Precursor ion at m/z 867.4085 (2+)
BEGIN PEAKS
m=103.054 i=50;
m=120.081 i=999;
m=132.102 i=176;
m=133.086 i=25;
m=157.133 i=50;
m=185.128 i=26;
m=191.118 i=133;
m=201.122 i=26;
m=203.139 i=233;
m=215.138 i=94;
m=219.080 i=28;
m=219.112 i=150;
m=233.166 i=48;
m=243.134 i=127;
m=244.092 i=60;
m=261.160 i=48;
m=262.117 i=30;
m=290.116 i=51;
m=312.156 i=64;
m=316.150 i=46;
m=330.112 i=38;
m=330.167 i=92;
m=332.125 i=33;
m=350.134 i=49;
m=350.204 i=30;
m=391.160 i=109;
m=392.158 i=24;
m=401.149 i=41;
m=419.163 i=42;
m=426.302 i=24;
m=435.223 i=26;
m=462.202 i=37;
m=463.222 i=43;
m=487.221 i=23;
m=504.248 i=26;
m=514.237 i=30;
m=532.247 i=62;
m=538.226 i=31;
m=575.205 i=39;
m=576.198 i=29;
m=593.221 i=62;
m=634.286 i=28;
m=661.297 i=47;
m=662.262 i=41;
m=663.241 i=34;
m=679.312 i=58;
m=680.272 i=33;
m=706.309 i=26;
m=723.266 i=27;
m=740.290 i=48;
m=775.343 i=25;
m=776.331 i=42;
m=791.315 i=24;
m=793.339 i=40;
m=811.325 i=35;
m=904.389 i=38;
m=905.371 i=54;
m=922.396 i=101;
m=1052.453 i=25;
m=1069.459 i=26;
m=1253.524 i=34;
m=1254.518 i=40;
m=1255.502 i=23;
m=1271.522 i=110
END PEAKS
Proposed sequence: LESMAFNEFSDLFAL (confident, 99%)
Modifications: none
Chemical formula: C80H116N16O25S
Theoretical neutral mass: 1732.8018 Da
Precursor mass error: +0.4 ppm
Intensity explained: 79%
Backbone bonds with an ion: 10 of 14
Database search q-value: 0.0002
Source protein: 2-methylcitrate dehydratase (prpD, A0AAI8MPE0)
Protein's organism: Helicobacter cinaedi
Stretches of unproven order: L1-E2, M4-A5, N7-E8, S10-D11
Annotated peaks:
120.081,imm(F)
203.139,y_2
132.102,y_1
219.112,AF internal
191.118,AF-CO internal
243.134,b_2
1271.522,b_11
391.160,FNE internal
922.396,b_8
215.138,a_2
330.167,b_3
312.156,b_3-H2O
532.247,b_5
244.092,NE internal
679.312,b_6
905.371,b_8-NH3
290.116,SMA internal
350.134,FSD internal
261.160,LF internal
233.166,LF-CO internal
661.297,b_6-H2O
316.150,SDL internal
463.222,FSDL internal
776.331,b_7-NH3
1254.518,b_11-H2O+i
904.389,b_8-H2O
1253.524,b_11-H2O
332.125,FSD-H2O internal
538.226,FNEF internal
350.204,y_3
514.237,b_5-H2O
262.117,FN internal
219.080,SM internal
1069.459,b_9
504.248,a_5
185.128,y_2-H2O
775.343,b_7-H2O

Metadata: Sample source (organism): Helicobacter cinaedi CCUG 18818 = ATCC BAA-847. Proteolysis was carried out with trypsin. Instrument = Q Exactive HF.